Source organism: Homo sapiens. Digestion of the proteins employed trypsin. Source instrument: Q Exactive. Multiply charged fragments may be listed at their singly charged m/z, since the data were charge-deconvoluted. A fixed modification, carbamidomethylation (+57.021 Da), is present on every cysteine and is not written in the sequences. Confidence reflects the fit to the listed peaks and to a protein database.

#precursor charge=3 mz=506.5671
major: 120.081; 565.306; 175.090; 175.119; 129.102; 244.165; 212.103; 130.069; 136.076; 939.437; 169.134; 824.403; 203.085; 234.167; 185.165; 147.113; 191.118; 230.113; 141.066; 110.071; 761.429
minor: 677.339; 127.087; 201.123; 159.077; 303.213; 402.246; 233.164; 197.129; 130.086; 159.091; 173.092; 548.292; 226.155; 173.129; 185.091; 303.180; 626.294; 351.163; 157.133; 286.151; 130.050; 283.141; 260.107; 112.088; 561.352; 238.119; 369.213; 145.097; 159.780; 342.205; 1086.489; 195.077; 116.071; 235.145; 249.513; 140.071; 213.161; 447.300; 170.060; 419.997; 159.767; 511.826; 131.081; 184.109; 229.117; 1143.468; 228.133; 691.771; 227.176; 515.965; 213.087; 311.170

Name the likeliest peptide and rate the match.
1) MAGTAFDFENMKR | near certain, 99%

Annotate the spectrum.
imm(R-NH3) (112.088) | imm(F) (120.081) | a2 (175.090) | y1 (175.119) | b2 (203.085) | internal AGT-H2O (212.103) | internal AGT (230.113) | b3 (260.107) | y2 (303.213) | y4 (548.292) | y5 (677.339) | y6 (824.403) | y7 (939.437) | y8 (1086.489)

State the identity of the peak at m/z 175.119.
m/z: 175.119 | Ion: y1 | Description: the last residue (R), charge 1+

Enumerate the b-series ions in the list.
b2 and b3.

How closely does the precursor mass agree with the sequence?
The mass error is -0.5 ppm, as the calculated m/z is 506.5674.